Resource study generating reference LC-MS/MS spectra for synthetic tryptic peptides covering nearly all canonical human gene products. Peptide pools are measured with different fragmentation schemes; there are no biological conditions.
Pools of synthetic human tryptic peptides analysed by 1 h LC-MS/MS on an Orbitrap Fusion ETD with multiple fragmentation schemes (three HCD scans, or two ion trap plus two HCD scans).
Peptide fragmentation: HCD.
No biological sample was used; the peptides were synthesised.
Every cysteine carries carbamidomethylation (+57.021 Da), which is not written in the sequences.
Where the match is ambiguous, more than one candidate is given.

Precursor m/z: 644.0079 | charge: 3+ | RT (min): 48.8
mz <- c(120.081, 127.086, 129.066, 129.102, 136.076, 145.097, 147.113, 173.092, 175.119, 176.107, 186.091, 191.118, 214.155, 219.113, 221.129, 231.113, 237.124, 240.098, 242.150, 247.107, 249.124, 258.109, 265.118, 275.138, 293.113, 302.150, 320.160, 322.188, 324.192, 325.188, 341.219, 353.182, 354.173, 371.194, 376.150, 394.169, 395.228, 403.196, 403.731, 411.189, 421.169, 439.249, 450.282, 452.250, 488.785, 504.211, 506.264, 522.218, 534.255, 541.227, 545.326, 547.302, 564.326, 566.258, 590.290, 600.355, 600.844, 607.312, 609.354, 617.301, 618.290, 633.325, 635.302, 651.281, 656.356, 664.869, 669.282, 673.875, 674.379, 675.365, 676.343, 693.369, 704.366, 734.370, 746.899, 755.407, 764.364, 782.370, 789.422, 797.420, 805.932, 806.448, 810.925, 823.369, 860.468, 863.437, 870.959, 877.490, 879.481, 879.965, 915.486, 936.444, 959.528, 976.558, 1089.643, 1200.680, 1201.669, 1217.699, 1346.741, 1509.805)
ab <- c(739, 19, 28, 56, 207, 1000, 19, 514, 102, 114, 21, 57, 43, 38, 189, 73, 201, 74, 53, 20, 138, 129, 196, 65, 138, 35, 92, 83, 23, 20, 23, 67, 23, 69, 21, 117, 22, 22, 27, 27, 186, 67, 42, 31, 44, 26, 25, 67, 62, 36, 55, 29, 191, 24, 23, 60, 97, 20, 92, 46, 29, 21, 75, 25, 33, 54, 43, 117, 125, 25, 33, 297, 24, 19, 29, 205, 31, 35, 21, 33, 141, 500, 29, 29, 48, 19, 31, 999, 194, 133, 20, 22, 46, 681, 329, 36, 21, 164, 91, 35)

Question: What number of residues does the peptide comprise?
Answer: 16 residues.

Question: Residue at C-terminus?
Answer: Arginine (R).

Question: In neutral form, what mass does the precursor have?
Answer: By the relation M = (m/z − 1.00728) × 3, M is 1929.002 Da.

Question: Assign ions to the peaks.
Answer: 175.119 [y1], 322.188 [y2], 450.282 [y3], 564.326 [y4], 693.369 [y5], 806.448 [y6], 403.731 [y6^2], 877.490 [y7], 439.249 [y7^2], 976.558 [y8], 488.785 [y8^2], 1089.643 [y9], 545.326 [y9^2], 1217.699 [y10], 609.354 [y10^2], 1346.741 [y11], 673.875 [y11^2], 1509.805 [y12], 755.407 [y12^2], 805.932 [y13^2], 173.092 [b2], 320.160 [b3], 547.302 [y4-17], 675.365 [y5-18], 676.343 [y5-17], 789.422 [y6-17], 860.468 [y7-17], 959.528 [y8-17], 1200.680 [y10-17], 600.355 [y10-18^2], 600.844 [y10-17^2], 664.869 [y11-18^2], 746.899 [y12-17^2], 797.420 [y13-17^2], 870.959 [y14-17^2], 302.150 [b3-18], 403.196 [b4-18], 566.258 [b5-18], 823.369 [b7-18], 936.444 [b8-18], 145.097 [a2], 191.118 [int AF-28], 214.155 [int QL-28], 219.113 [int AF], 221.129 [int FT-28], 231.113 [int FT-18], 237.124 [int TY-28], 240.098 [int EQ-18], 242.150 [int QL], 247.107 [int TY-18], 249.124 [int FT], 258.109 [int EQ], 265.118 [int TY], 293.113 [int YE], 341.219 [int QLV], 353.182 [int EQL-18], 371.194 [int EQL], 421.169 [int YEQ], 522.218 [int TYEQ], 534.255 [int YEQL], 541.227 [int FTYE], 120.081 [Imm-F], 136.076 [Imm-Y], 674.379 [y11^2 iso1]

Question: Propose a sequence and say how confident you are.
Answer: TAFTYEQLVALENKFR
Est. probability: 99%